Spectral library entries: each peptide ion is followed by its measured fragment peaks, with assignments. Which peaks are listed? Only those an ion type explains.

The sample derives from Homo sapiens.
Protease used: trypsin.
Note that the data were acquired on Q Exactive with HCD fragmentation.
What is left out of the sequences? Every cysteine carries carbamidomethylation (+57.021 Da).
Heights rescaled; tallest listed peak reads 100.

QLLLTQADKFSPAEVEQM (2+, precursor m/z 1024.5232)
- (355.234, 100) = b3+
- (260.106, 81) = y2-H2O+
- (242.150, 78) = b2+
- (261.090, 66) = y2-NH3+
- (214.155, 57) = a2+
- (240.098, 52) = int EQ-H2O
- (278.117, 52) = y2+
- (298.140, 47) = int PAE
- (150.058, 39) = y1+
- (803.360, 29) = y7+
- (338.207, 28) = b3-NH3+
- (258.108, 26) = int EQ
- (397.208, 24) = int PAEV
- (1245.684, 24) = b11+
- (229.118, 20) = int EV
- (526.251, 20) = int PAEVE
- (337.223, 19) = b3-H2O+
- (101.071, 19) = a1+
- (1228.664, 19) = b11-NH3+
- (357.177, 17) = int VEQ
- (552.338, 17) = b5-NH3+
- (468.318, 17) = b4+
- (389.149, 17) = y3-H2O+
- (224.139, 16) = b2-H2O+
- (169.097, 14) = int PA
- (390.131, 14) = y3-NH3+
- (654.308, 13) = int PAEVEQ
- (407.160, 13) = y3+
- (1580.724, 12) = y14+
- (451.289, 12) = b4-NH3+
- (1141.633, 12) = b10-NH3+
- (385.171, 11) = int SPAE
- (450.307, 11) = b4-H2O+
- (751.437, 11) = b7-NH3+
- (1158.655, 11) = b10+
- (201.123, 11) = int EV-CO
- (1227.673, 11) = b11-H2O+
- (227.175, 10) = int LL
- (102.055, 10) = immonium E
- (679.413, 9) = b6-H2O+
- (230.113, 9) = int TQ
- (212.103, 9) = int TQ-H2O
- (1351.619, 9) = y12+
- (569.365, 9) = b5+
- (551.355, 9) = b5-H2O+
- (1542.817, 9) = b14+
- (762.907, 8) = b14-H2O++
- (416.178, 8) = int TQAD
Est. probability: 0.99

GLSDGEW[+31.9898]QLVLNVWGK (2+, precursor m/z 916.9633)
- (390.213, 100) = y3+
- (716.408, 90) = y6+
- (815.476, 61) = y7+
- (204.134, 57) = y2+
- (603.324, 51) = y5+
- (143.118, 50) = a2+
- (928.560, 43) = y8+
- (489.282, 31) = y4+
- (171.113, 28) = b2+
- (1274.692, 21) = y10+
- (1056.617, 19) = y9+
- (129.102, 17) = y1-H2O+
- (147.113, 16) = y1+
- (327.202, 15) = int VLN
- (1460.752, 14) = y12+
- (159.092, 14) = immonium W
- (1039.592, 11) = y9-NH3+
- (347.135, 11) = int W[+31.9898]Q
- (186.124, 10) = y2-H2O+
- (1257.662, 9) = y10-NH3+
- (187.071, 9) = int GE
- (258.145, 8) = b3+
- (405.140, 8) = int GEW[+31.9898]
- (541.225, 8) = b6-H2O+
- (1000.435, 7) = b9-H2O+
- (130.086, 7) = y1-NH3+
- (460.219, 7) = int W[+31.9898]QL
- (228.134, 7) = int LN
- (1575.779, 7) = y13+
- (260.088, 7) = int SDG
- (1662.815, 7) = y14+
- (203.066, 7) = int SD
- (426.270, 7) = int VLNV
- (1018.445, 7) = b9+
- (389.129, 6) = int SDGE
- (586.298, 6) = y5-NH3+
- (1403.731, 6) = y11+
- (1099.503, 5) = b10-H2O+
- (905.362, 5) = b8+
- (699.382, 5) = y6-NH3+
- (533.198, 5) = int GEW[+31.9898]Q
- (531.241, 5) = a6+
- (1117.510, 5) = b10+
- (355.158, 5) = b4-H2O+
- (1443.717, 5) = b13+
- (373.188, 5) = y3-NH3+
- (302.098, 4) = int DGE
- (520.166, 4) = int DGEW[+31.9898]
- (559.236, 4) = b6+
- (214.119, 4) = int NV
Est. probability: 0.90